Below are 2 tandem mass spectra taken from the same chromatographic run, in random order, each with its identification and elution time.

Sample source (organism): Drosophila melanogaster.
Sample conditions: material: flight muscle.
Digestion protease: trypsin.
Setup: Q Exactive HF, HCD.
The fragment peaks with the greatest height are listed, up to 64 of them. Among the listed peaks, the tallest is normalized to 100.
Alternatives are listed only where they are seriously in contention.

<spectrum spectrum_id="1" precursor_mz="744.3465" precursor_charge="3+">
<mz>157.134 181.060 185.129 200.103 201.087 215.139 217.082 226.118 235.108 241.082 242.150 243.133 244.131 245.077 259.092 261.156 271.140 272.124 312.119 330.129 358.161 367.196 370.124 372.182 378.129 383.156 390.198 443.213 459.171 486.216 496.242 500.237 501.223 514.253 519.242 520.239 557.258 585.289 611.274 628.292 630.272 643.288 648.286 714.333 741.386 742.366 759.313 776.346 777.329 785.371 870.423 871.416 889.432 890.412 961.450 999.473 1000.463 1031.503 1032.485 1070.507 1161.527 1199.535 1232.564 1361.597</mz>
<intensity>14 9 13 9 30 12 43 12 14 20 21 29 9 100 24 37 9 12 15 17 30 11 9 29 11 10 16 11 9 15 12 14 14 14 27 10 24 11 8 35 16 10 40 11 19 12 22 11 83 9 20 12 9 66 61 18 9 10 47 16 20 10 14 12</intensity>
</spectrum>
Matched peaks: y(2)+ +NK at 261.16; y(3)+ +E at 390.20; y(4)+ +E at 519.24; y(5)+ +Q[+0.9840] at 648.29; y(6)+ +E at 777.33; y(7)+ +L at 890.41; y(8)+ +A at 961.45; y(9)+ +A at 1032.49; y(10)+ +E at 1161.53; y(11)+ +A at 1232.56; y(12)+ +E at 1361.60; b(2)+ +DE at 245.08; b(3)+ +L at 358.16; b(4)+ +Q at 486.22; b(5)+ +A at 557.26; b(6)+ +A at 628.29; b(7)+ +L at 741.39; b(8)+ +E at 870.42; b(9)+ +E at 999.47; b(10)+ +A at 1070.51; b(11)+ +E at 1199.54; y(2)-NH3+ at 244.13; y(3)-H2O+ at 372.18; y(4)-H2O+ at 501.22; y(5)-H2O+ at 630.27; y(6)-H2O+ at 759.31; b(6)-NH3+ at 611.27; a(2)+ at 217.08; internal AL-CO at 157.13; internal AL at 185.13; internal QA at 200.10; internal EA at 201.09; internal EL-CO at 215.14; internal EE-H2O at 241.08; internal LQ at 242.15; internal EL at 243.13; internal EE at 259.09; internal QAA at 271.14; internal AEA at 272.12; internal EEA-H2O at 312.12; internal EEA at 330.13; internal ALEE at 443.21; internal EEAE at 459.17
Likeliest peptide: DELQAALEEAEAALEQ[+0.9840]EENK, probability 0.99
Recorded at 83.9 min

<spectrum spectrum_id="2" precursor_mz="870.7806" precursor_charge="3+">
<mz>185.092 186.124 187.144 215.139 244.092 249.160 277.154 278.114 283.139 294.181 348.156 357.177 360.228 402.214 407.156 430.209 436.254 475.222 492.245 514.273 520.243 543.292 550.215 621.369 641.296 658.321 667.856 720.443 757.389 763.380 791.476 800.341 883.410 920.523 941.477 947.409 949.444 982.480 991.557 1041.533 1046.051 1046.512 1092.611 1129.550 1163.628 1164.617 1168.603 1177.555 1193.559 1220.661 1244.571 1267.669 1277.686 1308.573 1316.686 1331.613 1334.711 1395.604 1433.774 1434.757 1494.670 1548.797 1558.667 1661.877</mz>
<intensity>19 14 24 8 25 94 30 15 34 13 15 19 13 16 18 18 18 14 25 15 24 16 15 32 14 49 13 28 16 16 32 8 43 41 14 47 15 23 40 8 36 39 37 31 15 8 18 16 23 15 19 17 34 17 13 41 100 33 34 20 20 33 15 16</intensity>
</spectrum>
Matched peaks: y(2)+ +FK at 294.18; y(4)+ +AA at 436.25; y(5)+ +K[+57.0215] at 621.37; y(6)+ +V at 720.44; y(7)+ +A at 791.48; y(8)+ +E at 920.52; y(9)+ +A at 991.56; y(10)+ +T at 1092.61; y(11)+ +A at 1163.63; y(12)+ +G at 1220.66; y(13)+ +G at 1277.69; y(14)+ +G at 1334.71; y(14)++ at 667.86; y(15)+ +V at 1433.77; y(16)+ +D at 1548.80; y(17)+ +L at 1661.88; y(21)++ at 1046.05; b(2)+ +LY at 277.15; b(5)+ +GGE at 520.24; b(9)+ at 949.44; b(11)+ +LD at 1177.56; y(14)-H2O+ at 1316.69; a(2)+ at 249.16; a(5)+ at 492.25; internal GGE at 244.09; internal YGG at 278.11; internal PAN at 283.14; internal YGGE at 407.16; internal PANF at 430.21; internal PANFL at 543.29; internal PANFLD at 658.32
Likeliest peptide: LYGGEPANFLDVGGGATAEAVK[+57.0215]AAFK, probability 0.90
Recorded at 71.1 min